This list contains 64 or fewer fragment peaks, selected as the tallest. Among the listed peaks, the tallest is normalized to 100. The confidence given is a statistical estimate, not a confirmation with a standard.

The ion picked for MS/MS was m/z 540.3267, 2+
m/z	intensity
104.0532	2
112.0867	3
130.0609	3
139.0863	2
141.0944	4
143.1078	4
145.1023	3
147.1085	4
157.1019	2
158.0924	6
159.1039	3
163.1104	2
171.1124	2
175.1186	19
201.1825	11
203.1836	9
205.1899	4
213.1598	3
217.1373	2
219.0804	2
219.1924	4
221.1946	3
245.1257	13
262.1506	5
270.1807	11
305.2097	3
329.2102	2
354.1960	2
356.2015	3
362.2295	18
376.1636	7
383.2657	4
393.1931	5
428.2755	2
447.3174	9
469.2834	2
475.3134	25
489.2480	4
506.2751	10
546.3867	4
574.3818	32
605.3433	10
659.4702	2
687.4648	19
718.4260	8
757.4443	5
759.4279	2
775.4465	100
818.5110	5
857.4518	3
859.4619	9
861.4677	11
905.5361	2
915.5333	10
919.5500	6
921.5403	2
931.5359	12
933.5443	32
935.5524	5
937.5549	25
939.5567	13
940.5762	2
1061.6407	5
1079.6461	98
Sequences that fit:
1. [iTRAQ8plex]-GLVLMSR, high, 99%
Mods: an iTRAQ 8-plex tag on the N-terminus | Elemental formula: C40[13C]7H86N13[15N]O12S | Theoretical neutral mass: 1078.6476 Da | Precursor mass error: -8.1 ppm | Matched intensity: 48% | Bonds covered: 6 of 6 | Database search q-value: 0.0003 | Order taken from the database: none
Peak annotations: 104.0532 = imm. M | 112.0867 = imm. R-17 | 158.0924 = y1-17 | 175.1186 = y1 | 245.1257 = y2-17 | 262.1506 = y2 | 305.2097 = cleaved tag | 362.2295 = b1 | 376.1636 = y3-17 | 393.1931 = y3 | 447.3174 = a2 | 475.3134 = b2 | 489.2480 = y4-17 | 506.2751 = y4 | 546.3867 = a3 | 574.3818 = b3 | 605.3433 = y5 | 659.4702 = a4 | 687.4648 = b4 | 718.4260 = y6 | 818.5110 = b5 | 905.5361 = b6 | 1079.6461 = p

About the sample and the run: Organism of origin: Mus musculus. Recorded for this sample: material: cultured fibroblast cells; time: 24 h treatment; medium: DMEM with 10% fetal bovine serum; mixed in run: normal NIH-3T3 and Ras-transformed NIH-3T3 cells treated with vehicle (DMSO), geldanamycin, PU-H71 or pochoxime A. The proteins underwent trypsin digestion. Spectra were acquired on TripleTOF 5600.